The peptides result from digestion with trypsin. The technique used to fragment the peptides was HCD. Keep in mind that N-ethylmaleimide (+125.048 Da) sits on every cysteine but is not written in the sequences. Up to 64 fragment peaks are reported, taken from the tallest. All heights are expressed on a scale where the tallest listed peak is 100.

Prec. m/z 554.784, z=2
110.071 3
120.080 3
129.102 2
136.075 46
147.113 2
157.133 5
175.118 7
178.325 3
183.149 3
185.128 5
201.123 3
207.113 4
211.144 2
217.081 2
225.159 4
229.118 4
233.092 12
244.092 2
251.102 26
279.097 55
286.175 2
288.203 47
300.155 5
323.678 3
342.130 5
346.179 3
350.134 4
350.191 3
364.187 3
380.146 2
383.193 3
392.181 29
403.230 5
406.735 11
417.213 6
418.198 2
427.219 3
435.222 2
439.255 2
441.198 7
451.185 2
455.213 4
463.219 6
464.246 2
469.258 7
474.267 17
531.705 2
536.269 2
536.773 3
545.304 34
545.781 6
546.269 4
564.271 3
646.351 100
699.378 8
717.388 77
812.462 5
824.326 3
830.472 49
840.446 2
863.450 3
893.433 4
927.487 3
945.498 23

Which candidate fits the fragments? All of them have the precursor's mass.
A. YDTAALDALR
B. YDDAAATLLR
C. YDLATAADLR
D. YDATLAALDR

Option: C; peptide: YDLATAADLR. b and y ion matches: 8 for A, 5 for B, 14 for C and 10 for D.

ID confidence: 0.99
Peak labels:
| m/z | ion |
|---|---|
| 136.075 | imm Y |
| 157.133 | internal-LA-28 |
| 175.118 | y1 |
| 185.128 | internal-LA |
| 201.123 | internal-DL-28 |
| 229.118 | internal-DL |
| 251.102 | a2 |
| 279.097 | b2 |
| 286.175 | internal-LAT |
| 288.203 | y2 |
| 300.155 | internal-DLA |
| 323.678 | y6^2 |
| 350.191 | y7-18^2 |
| 364.187 | a3 |
| 392.181 | b3 |
| 403.230 | y3 |
| 406.735 | y8-18^2 |
| 435.222 | a4 |
| 463.219 | b4 |
| 464.246 | y9-18^2 |
| 474.267 | y4 |
| 536.269 | a5 |
| 545.304 | y5 |
| 545.781 | parent-18^2 |
| 546.269 | parent-17^2 |
| 564.271 | b5 |
| 646.351 | y6 |
| 699.378 | y7-18 |
| 717.388 | y7 |
| 812.462 | y8-18 |
| 830.472 | y8 |
| 927.487 | y9-18 |
| 945.498 | y9 |